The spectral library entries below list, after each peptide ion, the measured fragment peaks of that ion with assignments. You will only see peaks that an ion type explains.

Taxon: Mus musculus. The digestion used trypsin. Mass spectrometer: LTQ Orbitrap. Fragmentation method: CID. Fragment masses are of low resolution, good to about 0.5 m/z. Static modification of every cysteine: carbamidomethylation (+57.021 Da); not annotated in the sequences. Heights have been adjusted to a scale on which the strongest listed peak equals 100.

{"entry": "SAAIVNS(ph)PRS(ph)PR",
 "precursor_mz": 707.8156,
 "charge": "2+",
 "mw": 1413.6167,
 "peaks": [[272.21, 6, "y2"], [544.38, 2, "y9-H3PO4++"], [579.86, 2, "y10-H3PO4++"], [593.27, 5, "y9++"], [625.22, 2, "b7-H3PO4"], [628.92, 5, "y10++"], [658.77, 100, "parent-H3PO4++"], [692.33, 6, "y5"], [761.32, 1, "y6-H3PO4"], [859.39, 3, "y6"], [974.43, 1, "y8-H3PO4"], [976.34, 4, "b9"], [1045.44, 8, "b10-H3PO4"], [1046.45, 3, "b10-H3PO4 M+1"]]}
Match confidence: almost certain, 99%